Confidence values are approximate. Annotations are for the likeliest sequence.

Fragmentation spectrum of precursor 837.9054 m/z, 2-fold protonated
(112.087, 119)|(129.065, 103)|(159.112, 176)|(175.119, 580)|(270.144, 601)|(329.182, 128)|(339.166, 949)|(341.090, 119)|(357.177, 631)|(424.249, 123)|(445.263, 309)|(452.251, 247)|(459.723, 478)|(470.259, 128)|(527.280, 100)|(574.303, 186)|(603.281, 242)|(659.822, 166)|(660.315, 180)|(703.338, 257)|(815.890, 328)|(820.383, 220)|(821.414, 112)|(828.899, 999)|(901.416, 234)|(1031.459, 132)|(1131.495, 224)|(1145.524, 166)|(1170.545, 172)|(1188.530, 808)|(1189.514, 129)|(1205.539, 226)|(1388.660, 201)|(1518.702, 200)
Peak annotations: 175.12 -> y1 +R, 445.26 -> y3 +NR, 574.30 -> y4 +E, 703.34 -> y5 +E, 459.72 -> y7++ +NT, 1205.54 -> y10 +GTE, 603.28 -> y10++, 659.82 -> y11++ +I, 270.14 -> b2 +[Formyl]-LQ, 357.18 -> b3 +S, 470.26 -> b4 +I, 527.28 -> b5 +G, 901.42 -> y7-NH3, 1131.50 -> y9-NH3, 1188.53 -> y10-NH3, 1388.66 -> y12-NH3, 339.17 -> b3-H2O, 452.25 -> b4-H2O, 329.18 -> a3, 828.90 -> prec-H2O++, 112.09 -> imm. R-NH3
Candidates:
1) [Formyl]-LQSIGTENTEENRR (prob. 0.90)
Modifications: formylation on the N-terminus; Theoretical neutral mass: 1673.7969 Da; Mass error: -0.4 ppm

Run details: Organism(s): Mus musculus. The sample: genotype: wild type; material: skeletal muscle; extract: integral membrane fraction (carbonate-extracted); time: adult. Proteins were digested with trypsin.